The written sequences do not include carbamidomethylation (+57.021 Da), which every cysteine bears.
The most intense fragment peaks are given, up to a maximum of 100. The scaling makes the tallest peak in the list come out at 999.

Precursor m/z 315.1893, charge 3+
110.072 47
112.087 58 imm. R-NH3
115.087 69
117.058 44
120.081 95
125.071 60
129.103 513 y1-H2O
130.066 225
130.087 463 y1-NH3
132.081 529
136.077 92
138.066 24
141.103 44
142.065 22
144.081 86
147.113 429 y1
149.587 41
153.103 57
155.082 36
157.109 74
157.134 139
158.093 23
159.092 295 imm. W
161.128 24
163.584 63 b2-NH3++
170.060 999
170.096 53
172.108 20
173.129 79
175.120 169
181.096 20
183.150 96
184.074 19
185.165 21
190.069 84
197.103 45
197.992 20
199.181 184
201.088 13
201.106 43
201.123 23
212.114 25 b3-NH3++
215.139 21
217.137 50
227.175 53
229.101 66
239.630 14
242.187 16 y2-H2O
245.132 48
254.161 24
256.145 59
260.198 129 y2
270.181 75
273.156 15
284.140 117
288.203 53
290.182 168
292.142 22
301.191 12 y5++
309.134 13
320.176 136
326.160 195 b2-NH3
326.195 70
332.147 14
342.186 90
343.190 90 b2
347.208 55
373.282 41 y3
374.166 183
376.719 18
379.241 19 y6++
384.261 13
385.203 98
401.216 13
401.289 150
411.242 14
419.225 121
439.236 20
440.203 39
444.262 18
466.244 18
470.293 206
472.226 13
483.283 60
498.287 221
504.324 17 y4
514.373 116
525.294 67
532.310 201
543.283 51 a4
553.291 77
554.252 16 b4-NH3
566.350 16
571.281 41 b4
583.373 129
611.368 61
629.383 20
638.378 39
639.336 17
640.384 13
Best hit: WRPMLIK (firm)
Theoretical neutral mass: 942.5473 Da
Precursor mass error: -1.3 ppm
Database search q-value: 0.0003
Taxon: Neurospora crassa
Residues whose order the peaks leave open: none

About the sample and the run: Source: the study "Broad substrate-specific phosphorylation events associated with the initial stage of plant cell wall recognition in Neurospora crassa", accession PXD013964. Sample: Neurospora crassa. Conditions of this sample: strain: FGSC 2489; genotype: wild type; medium: Vogel's salts, pre-grown on 2% sucrose; treatment: cellobiose; dose: 0.5%; time: 2 minute. Enzyme used for proteolysis: trypsin. The instrument used was Q Exactive.